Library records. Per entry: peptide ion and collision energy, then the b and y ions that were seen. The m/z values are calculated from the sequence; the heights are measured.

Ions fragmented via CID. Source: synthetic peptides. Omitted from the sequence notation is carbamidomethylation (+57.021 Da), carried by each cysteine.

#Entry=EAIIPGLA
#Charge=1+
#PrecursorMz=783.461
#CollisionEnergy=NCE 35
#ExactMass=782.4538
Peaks
(314.171,30) <b3>;
(357.213,999) <y4>;
(427.255,50) <b4>;
(470.297,80) <y5>;
(581.329,50) <b6>;
(583.381,10) <y6>;
(694.413,410) <b7>
$$$$

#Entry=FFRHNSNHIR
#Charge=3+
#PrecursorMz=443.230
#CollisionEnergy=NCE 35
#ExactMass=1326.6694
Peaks
(175.119,170) <y1>;
(213.135,120) <y3^2>;
(226.126,20) <b3^2>;
(270.156,30) <y4^2>;
(288.203,160) <y2>;
(295.144,140) <b2>;
(313.672,90) <y5^2>;
(351.677,340) <b5^2>;
(370.694,140) <y6^2>;
(395.193,519) <b6^2>;
(425.262,999) <y3>;
(451.245,80) <b3>;
(452.215,90) <b7^2>;
(517.274,579) <y8^2>;
(520.744,210) <b8^2>;
(539.305,509) <y4>;
(577.286,120) <b9^2>;
(588.304,260) <b4>;
(590.808,719) <y9^2>;
(626.337,230) <y5>;
(702.347,60) <b5>;
(740.380,70) <y6>;
(789.379,10) <b6>;
(903.422,40) <b7>
$$$$

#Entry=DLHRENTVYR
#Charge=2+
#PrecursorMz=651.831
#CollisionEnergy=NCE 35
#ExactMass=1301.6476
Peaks
(433.709,10) <b7^2>;
(469.246,20) <y7^2>;
(483.244,10) <b8^2>;
(522.278,20) <b4>;
(538.298,70) <y4>;
(564.775,20) <b9^2>;
(594.318,999) <y9^2>;
(781.384,40) <y6>;
(965.480,30) <b8>;
(1128.543,50) <b9>
$$$$

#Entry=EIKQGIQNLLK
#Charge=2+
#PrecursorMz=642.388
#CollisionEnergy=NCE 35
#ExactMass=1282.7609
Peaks
(243.134,40) <b2>;
(260.197,80) <y2>;
(371.229,40) <b3>;
(373.281,50) <y3>;
(457.277,20) <y8^2>;
(487.324,160) <y4>;
(499.287,200) <b4>;
(512.793,60) <b9^2>;
(521.324,999) <y9^2>;
(556.309,10) <b5>;
(569.335,60) <b10^2>;
(577.866,979) <y10^2>;
(615.382,300) <y5>;
(669.393,40) <b6>;
(728.466,70) <y6>;
(785.488,789) <y7>;
(797.452,30) <b7>;
(911.495,30) <b8>;
(913.547,649) <y8>;
(1024.579,60) <b9>;
(1041.641,140) <y9>;
(1137.663,80) <b10>;
(1154.726,30) <y10>
$$$$

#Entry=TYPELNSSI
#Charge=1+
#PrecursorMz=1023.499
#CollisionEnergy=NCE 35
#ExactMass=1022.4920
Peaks
(533.293,30) <y5>;
(604.298,50) <b5>;
(718.341,60) <b6>;
(759.388,999) <y7>;
(805.373,50) <b7>;
(892.405,60) <b8>
$$$$

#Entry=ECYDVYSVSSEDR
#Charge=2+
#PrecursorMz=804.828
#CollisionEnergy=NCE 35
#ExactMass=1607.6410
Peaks
(290.081,70) <b2>;
(419.188,40) <y3>;
(453.144,30) <b3>;
(506.221,200) <y4>;
(568.171,30) <b4>;
(593.253,999) <y5>;
(667.239,200) <b5>;
(692.321,190) <y6>;
(740.306,20) <y12^2>;
(779.353,729) <y7>;
(830.303,130) <b6>;
(917.335,30) <b7>;
(942.416,929) <y8>;
(1016.403,110) <b8>;
(1041.485,80) <y9>;
(1103.435,30) <b9>;
(1156.512,100) <y10>;
(1319.510,100) <b11>;
(1434.537,10) <b12>
$$$$